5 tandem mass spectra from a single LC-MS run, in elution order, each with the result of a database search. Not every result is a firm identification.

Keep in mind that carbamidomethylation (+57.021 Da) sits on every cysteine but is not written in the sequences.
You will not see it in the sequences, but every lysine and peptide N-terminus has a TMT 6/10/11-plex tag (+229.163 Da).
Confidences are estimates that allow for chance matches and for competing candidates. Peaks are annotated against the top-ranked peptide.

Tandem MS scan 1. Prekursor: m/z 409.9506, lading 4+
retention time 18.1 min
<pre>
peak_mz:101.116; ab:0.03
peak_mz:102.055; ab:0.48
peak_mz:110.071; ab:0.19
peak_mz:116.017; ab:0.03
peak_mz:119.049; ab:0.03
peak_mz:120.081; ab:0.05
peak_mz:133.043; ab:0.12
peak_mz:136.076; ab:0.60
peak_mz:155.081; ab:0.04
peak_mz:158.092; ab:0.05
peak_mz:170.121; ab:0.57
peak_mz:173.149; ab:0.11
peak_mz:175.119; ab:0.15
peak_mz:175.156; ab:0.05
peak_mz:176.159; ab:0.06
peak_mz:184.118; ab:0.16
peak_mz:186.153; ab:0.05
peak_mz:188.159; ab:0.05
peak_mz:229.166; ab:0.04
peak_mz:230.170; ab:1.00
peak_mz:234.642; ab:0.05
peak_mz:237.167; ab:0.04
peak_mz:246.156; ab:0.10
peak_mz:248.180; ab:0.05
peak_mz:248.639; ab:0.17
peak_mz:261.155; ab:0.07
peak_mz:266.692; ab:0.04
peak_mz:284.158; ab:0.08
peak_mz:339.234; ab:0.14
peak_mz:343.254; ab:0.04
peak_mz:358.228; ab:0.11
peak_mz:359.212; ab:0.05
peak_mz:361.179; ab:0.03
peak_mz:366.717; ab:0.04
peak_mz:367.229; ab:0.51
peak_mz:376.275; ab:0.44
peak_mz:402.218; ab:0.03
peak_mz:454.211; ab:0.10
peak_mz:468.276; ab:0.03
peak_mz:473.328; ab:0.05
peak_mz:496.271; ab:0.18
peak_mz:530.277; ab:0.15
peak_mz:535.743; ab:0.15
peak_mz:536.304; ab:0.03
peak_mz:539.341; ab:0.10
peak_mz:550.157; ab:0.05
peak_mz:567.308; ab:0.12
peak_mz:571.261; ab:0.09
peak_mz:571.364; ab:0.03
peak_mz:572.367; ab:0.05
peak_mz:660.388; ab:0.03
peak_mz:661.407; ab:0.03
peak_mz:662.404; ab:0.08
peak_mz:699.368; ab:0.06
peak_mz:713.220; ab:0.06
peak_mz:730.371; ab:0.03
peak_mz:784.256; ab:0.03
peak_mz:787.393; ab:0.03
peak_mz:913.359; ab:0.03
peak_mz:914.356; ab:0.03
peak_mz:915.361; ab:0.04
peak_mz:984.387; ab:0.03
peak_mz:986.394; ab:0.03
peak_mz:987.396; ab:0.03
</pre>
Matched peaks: 376.275 = y1 +K | 539.341 = y2 +Y | 699.368 = y3 +C | 454.211 = y5(2+) +GE[Cation:Na] | 535.743 = y6(2+) +Y | 571.261 = y7(2+) +A | 367.229 = b1 +H | 184.118 = b1(2+) | 496.271 = b2 +E | 248.639 = b2(2+) | 567.308 = b3 +A | 284.158 = b3(2+) | 730.371 = b4 +Y | 787.393 = b5 +G | 339.234 = a1 | 468.276 = a2 | 102.055 = imm(E) | 110.071 = imm(H) | 133.043 = imm(C(cam)) | 136.076 = imm(Y) | 230.170 = whole tag
Possible identities:
- HEAYGECYK, carrying a sodium ion in place of a proton (+21.982 Da) at an undetermined site | very likely, 90%
From protein: Collagen alpha-2(VI) chain (COL6A2, P12110)
Measured neutral mass: 1635.773 Da

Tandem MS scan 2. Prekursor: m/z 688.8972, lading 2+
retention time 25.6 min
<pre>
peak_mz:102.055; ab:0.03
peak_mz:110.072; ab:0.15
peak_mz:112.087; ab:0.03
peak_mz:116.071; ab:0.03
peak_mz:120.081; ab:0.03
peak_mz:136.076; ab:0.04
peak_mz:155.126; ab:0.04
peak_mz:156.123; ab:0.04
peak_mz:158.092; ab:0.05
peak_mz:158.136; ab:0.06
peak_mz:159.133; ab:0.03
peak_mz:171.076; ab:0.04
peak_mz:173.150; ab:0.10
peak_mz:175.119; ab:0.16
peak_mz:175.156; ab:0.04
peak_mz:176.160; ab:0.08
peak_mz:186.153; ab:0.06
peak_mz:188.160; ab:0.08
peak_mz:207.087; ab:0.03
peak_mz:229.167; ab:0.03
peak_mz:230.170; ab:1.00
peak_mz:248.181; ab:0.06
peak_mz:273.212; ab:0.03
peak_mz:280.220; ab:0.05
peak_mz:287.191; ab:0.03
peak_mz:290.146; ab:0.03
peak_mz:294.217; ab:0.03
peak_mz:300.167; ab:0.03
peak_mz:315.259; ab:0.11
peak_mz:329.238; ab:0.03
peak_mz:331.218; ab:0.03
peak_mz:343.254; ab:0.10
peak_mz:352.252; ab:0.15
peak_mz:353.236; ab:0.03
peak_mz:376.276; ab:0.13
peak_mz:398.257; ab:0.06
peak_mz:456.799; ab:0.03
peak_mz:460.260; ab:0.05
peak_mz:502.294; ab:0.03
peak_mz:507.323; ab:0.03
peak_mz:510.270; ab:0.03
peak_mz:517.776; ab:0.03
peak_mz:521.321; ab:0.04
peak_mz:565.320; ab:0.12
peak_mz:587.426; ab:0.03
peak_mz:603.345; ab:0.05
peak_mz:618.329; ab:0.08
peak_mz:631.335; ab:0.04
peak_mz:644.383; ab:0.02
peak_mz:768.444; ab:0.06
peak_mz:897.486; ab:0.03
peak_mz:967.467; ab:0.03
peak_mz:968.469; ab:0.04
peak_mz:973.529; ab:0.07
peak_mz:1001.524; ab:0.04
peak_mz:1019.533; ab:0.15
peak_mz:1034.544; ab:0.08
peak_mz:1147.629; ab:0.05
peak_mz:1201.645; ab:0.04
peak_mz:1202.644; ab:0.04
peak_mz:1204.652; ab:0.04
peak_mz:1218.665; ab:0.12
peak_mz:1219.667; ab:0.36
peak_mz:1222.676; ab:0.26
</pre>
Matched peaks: 376.276 = y1 +K | 897.486 = y5 | 1034.544 = y6 +H | 517.776 = y6(2+) | 343.254 = b1 +L | 631.335 = b3 +HE[Cation:Na] | 1001.524 = b6 +LQE | 315.259 = a1 | 603.345 = a3 | 973.529 = a6 | 102.055 = imm(E) | 110.072 = imm(H) | 230.170 = whole tag
Possible identities:
- LHELQEK with a sodium ion in place of a proton (+21.982 Da) (unlocalised) | long shot, 35%
- something unlisted | likely, 65%
Measured neutral mass: 1375.780 Da

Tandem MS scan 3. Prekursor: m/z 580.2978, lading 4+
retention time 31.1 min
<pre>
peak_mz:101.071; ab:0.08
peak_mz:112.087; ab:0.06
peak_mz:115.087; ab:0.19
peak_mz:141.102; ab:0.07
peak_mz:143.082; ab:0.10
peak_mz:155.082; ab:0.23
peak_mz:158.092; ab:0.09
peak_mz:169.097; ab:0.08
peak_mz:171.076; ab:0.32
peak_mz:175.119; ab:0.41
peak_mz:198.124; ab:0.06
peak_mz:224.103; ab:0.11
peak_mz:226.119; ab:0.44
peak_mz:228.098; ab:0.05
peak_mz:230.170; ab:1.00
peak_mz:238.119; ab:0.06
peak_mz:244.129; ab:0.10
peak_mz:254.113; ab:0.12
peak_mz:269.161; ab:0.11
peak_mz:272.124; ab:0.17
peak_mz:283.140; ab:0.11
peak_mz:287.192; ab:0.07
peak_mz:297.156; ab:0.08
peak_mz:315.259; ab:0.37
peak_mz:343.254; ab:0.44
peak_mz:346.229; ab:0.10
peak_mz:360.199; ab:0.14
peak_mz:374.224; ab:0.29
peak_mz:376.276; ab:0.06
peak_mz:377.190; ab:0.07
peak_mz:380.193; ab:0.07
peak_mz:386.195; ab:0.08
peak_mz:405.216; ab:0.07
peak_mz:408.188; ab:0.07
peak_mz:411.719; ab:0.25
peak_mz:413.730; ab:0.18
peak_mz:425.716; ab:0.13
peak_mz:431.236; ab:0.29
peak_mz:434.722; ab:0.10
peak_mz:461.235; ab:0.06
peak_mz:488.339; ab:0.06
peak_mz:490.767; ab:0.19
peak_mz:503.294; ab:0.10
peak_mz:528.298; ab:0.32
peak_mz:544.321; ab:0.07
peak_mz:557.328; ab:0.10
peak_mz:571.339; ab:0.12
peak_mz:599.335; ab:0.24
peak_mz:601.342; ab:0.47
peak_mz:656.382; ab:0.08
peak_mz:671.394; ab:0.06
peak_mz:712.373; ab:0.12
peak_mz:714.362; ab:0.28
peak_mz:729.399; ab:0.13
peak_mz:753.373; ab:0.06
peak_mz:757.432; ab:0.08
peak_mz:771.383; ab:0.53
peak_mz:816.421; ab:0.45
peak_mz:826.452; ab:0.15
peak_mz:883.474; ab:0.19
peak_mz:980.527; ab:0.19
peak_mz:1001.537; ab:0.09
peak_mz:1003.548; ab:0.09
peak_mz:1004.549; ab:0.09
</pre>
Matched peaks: 175.119 = y1 +R | 360.199 = y3 +GQ | 431.236 = y4 +A | 544.321 = y5 +I | 601.342 = y6 +G | 729.399 = y7 +Q | 826.452 = y8 +P | 413.730 = y8(2+) | 883.474 = y9 +G | 980.527 = y10 +P | 490.767 = y10(2+) | 287.192 = b1 +G | 374.224 = b2 +S | 528.298 = b4 +PG | 599.335 = b5 +A | 714.362 = b6 +D | 771.383 = b7 +G | 158.092 = y1-NH3 | 712.373 = y7-NH3 | 405.216 = y8-NH3(2+) | 753.373 = b7-H2O | 346.229 = a2 | 571.339 = a5 | 141.102 = internal-PA-CO | 143.082 = internal-P[Oxidation]G-CO | 155.082 = internal-PG | 169.097 = internal-PA | 171.076 = internal-P[Oxidation]G | 198.124 = internal-PQ-CO | 226.119 = internal-PQ | 254.113 = internal-P[Oxidation]GT-H2O | 272.124 = internal-P[Oxidation]GT | 283.140 = internal-GPQ | 297.156 = internal-PAGA | 380.193 = internal-PGPQ | 101.071 = imm(Q) | 112.087 = imm(R-NH3) | 230.170 = whole tag
Possible identities:
- GSPGADGPAGAP[Oxidation]GTPGPQGIAGQR | likely, 65%
- something unlisted | long shot, 35%
Measured neutral mass: 2317.162 Da

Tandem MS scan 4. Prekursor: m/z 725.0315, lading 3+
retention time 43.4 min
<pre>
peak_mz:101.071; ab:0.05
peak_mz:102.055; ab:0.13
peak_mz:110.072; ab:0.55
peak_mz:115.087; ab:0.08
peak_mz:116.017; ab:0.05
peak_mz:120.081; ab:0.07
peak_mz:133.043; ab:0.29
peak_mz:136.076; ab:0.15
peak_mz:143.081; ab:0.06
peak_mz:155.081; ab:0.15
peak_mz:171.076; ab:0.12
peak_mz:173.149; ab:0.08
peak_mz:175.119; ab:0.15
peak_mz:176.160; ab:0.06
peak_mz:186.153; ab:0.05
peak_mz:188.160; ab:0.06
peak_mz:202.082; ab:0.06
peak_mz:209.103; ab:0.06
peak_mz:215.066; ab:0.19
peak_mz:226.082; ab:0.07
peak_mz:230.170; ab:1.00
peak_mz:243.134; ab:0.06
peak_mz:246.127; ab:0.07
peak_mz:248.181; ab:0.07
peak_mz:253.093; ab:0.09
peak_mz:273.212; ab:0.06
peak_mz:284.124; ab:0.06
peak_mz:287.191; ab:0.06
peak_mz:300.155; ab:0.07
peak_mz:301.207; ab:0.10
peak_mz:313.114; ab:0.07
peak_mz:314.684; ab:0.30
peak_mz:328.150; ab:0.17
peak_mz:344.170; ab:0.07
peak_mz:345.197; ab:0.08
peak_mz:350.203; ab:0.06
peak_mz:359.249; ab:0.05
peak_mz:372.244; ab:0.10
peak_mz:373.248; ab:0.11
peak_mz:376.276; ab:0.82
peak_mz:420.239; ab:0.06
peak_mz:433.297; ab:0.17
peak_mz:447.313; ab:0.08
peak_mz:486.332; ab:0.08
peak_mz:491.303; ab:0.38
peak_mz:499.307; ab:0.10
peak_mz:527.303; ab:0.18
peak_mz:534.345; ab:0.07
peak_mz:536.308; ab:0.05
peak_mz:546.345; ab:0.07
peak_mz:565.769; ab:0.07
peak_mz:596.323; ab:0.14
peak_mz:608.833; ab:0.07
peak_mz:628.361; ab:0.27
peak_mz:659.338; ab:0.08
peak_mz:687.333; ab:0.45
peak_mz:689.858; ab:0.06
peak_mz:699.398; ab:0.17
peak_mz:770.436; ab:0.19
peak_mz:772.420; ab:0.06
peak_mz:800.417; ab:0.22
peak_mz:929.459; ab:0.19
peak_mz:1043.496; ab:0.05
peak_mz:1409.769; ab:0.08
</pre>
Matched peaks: 376.276 = y1 +K | 491.303 = y2 +D | 628.361 = y3 +H | 314.684 = y3(2+) | 699.398 = y4 +A | 350.203 = y4(2+) | 770.436 = y5 +A | 527.303 = b3 +N[Ammonia-loss]SL | 687.333 = b4 +C | 800.417 = b5 +I | 929.459 = b6 +E | 1043.496 = b7 +N | 359.249 = y1-NH3 | 499.307 = a3 | 659.338 = a4 | 772.420 = a5 | 115.087 = internal-AA-CO | 143.081 = internal-AA | 202.082 = internal-NS | 209.103 = internal-AH | 243.134 = internal-IE | 253.093 = internal-HD | 102.055 = imm(E) | 110.072 = imm(H) | 133.043 = imm(C(cam)) | 230.170 = whole tag
Possible identities:
- N[Ammonia-loss]SLCIENSCIAAHDK | likely, 70%
- something unlisted | long shot, 30%
Measured neutral mass: 2172.073 Da

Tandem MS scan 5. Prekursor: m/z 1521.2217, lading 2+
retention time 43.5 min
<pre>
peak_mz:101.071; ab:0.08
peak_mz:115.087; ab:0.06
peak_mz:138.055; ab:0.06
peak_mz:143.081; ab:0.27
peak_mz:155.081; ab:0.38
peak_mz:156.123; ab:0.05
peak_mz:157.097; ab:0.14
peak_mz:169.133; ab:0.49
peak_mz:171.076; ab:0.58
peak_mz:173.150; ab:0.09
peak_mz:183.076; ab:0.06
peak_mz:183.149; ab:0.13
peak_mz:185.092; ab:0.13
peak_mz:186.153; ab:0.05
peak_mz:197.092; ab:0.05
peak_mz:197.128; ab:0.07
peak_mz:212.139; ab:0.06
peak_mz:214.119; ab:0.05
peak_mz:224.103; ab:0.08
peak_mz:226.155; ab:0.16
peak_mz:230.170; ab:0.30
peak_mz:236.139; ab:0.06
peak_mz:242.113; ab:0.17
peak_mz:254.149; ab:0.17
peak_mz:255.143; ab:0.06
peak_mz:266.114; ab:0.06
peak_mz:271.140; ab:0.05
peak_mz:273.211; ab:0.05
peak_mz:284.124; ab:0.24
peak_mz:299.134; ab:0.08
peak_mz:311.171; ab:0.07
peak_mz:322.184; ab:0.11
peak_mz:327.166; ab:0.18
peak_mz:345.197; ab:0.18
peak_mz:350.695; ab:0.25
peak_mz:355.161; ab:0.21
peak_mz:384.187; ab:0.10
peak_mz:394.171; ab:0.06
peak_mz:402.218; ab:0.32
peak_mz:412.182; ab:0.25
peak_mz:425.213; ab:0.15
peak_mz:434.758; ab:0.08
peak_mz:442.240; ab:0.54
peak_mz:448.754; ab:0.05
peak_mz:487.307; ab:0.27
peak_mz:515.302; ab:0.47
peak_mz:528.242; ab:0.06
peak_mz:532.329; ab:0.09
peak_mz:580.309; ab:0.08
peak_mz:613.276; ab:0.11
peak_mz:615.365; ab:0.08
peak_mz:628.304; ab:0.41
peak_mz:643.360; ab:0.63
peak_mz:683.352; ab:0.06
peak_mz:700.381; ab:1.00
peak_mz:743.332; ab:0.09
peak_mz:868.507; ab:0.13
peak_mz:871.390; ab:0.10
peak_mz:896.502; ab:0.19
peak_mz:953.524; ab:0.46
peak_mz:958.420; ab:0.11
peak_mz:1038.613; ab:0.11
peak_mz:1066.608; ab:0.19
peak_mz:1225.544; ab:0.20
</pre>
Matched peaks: 442.240 = y4 | 628.304 = y6 +GE | 743.332 = y7 +D | 871.390 = y9 +GA | 958.420 = y10 +S | 1225.544 = y13 +P[Oxidation]GP | 255.143 = y2-NH3 | 425.213 = y4-NH3 | 101.071 = imm(Q) | 230.170 = whole tag
Possible identities:
- GEQGPP[Oxidation]GPTGP[Oxidation]QGPIGQP[Oxidation]GPSGADGEP[Oxidation]GPR | long shot, 5%
- GEQGP[Oxidation]P[Oxidation]GPTGPQGPIGQP[Oxidation]GPSGADGEP[Oxidation]GPR | long shot, 5%
- GEQGPP[Oxidation]GP[Oxidation]TGPQGPIGQP[Oxidation]GPSGADGEP[Oxidation]GPR | long shot, 5%
- GEQGPP[Oxidation]GPTGPQGP[Oxidation]IGQP[Oxidation]GPSGADGEP[Oxidation]GPR | long shot, 5%
- something unlisted | likely, 80%
These differ only in where the modification sits.
Measured neutral mass: 3040.429 Da

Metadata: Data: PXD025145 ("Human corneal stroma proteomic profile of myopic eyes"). The sample was obtained from Homo sapiens. Experimental condition: run type: fraction series; material: corneal stroma tissue (surgical lenticule); clinical group: myopia; tmt channels: low myopia (3 pools) and high myopia (3 pools); fraction: fraction 5. Peptides were produced with trypsin as the protease. Tandem mass spectra were obtained on Q Exactive by means of HCD fragmentation.